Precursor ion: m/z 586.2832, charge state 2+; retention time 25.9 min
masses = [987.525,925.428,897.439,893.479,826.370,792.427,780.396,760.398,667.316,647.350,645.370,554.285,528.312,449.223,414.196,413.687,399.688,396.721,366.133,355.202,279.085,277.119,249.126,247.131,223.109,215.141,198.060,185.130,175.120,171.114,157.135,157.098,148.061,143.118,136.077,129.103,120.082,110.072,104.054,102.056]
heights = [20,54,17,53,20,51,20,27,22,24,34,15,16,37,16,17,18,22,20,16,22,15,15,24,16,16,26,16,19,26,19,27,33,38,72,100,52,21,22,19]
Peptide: M(ox)MIDRYVVE - possible, 60%; MM(ox)IDRYVVE - unlikely, 35%
Positional isomers that this scan does not fully resolve.
Interpreted peaks under the best match: imm E = 102.06; imm M = 104.05; imm Y = 136.08; y1 = 148.06; y2 = 247.13; b2 = 279.09; b6²⁺ = 413.69; prec-CH4SO²⁺ = 554.29; y6 = 780.40; b6 = 826.37; y7 = 893.48; a7 = 897.44; b7 = 925.43

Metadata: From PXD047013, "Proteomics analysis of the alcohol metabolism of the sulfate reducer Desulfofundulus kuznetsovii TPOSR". Organism(s): Desulfofundulus sp. TPOSR. Recorded for this sample: strain: TPOSR (DSM 110707); genome: GCF_011393055.1; material: cells; treatment: methanol (20 mM) as electron donor; time: mid-exponential phase. The protease used was trypsin. Recorded with HCD fragmentation (instrument: Orbitrap Exploris 480).